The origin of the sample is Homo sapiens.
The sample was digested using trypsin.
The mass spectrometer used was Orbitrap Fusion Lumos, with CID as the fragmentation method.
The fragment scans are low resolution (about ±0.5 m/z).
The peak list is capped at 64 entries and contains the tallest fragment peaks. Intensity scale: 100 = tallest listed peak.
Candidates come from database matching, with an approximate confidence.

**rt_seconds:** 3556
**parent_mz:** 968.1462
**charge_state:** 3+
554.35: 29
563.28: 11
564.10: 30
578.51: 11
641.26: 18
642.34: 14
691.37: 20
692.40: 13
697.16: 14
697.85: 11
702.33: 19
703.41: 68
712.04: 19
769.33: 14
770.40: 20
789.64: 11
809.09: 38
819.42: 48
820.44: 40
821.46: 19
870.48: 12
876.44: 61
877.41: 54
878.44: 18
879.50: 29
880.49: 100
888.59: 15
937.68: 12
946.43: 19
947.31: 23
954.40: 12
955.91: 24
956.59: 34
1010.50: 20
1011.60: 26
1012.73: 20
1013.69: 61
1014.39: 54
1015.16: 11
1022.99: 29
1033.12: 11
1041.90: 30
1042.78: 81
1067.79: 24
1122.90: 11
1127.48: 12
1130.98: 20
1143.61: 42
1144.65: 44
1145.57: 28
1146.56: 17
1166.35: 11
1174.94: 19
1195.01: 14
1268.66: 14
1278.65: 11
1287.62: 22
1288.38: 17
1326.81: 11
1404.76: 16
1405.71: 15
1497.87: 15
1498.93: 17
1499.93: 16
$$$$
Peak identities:
* 554.35 = y6
* 641.26 = y7 +S
* 769.33 = y9 +GA
* 1010.50 = y12 +GPS
* 880.49 = y20++
* 1013.69 = y23++ +PP[Oxidation]G
* 1042.78 = y24++ +G
* 691.37 = b5
* 819.42 = b6 +Q
* 876.44 = b7 +G
* 1143.61 = b10 +PP[Oxidation]G
* 947.31 = b18++
* 1067.79 = b21++ +GPS
* 1174.94 = b24++ +GAS
* 1287.62 = b27++ +GPA
* 1278.65 = b27-H2O++
* 956.59 = b8-NH3 or y22-H2O++
Best hit: [TMT6plex]-GFSGLQGPP[Oxidation]GPPGSPGEQGPSGASGPAGPR
Confidence: speculative
Competing matches: [TMT6plex]-GFSGLQGPPGPP[Oxidation]GSPGEQGPSGASGPAGPR [speculative]
Neutral mass: 2901.417 Da